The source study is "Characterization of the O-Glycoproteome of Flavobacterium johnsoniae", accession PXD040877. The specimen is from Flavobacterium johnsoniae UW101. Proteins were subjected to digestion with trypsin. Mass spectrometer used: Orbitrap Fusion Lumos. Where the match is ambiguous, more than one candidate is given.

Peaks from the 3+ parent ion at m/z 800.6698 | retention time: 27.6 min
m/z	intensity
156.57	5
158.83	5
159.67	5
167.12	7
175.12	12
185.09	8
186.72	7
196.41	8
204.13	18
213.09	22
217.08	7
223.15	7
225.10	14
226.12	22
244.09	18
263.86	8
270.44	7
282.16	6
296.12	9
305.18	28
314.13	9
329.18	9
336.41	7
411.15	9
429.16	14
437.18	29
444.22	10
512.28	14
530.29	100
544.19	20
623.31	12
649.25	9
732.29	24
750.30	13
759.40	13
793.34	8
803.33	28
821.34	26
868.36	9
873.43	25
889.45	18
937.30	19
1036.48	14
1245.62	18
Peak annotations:
m/z 204.13: y2+ +GK
m/z 305.18: y3+ +T
m/z 530.29: y5+ +PQ
m/z 873.43: y8+ +DDL
m/z 1036.48: y9+ +Y
m/z 225.10: b2+ +HS
m/z 437.18: b4+ +PD
m/z 649.25: b6+ +PD
m/z 750.30: b7+ +T
m/z 821.34: b8+ +A
m/z 512.28: y5-H2O+
m/z 732.29: b7-H2O+
m/z 803.33: b8-H2O+
m/z 793.34: a8+
m/z 185.09: int SP
m/z 213.09: int PD
m/z 217.08: int DT
m/z 226.12: int PQ
m/z 296.12: int PDT-H2O
m/z 314.13: int PDT
m/z 429.16: int DPDT
m/z 544.19: int PDTDD
Sequences that fit: {"HSPDPDTAPDTDDYDDLPQTGK": 0.90}
Theoretical neutral mass: 2399.0037 Da
Precursor mass error: -6.7 ppm
Share of listed intensity explained: 68%
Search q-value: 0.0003
From protein: Six-hairpin glycosidase (Fjoh_4086, A5FCH4)
Measured neutral mass: 2398.988 Da
Residues whose order the peaks leave open: H1-S2, P3-D4, P5-D6, P9-D13, D15-L17, P18-Q19, G21-K22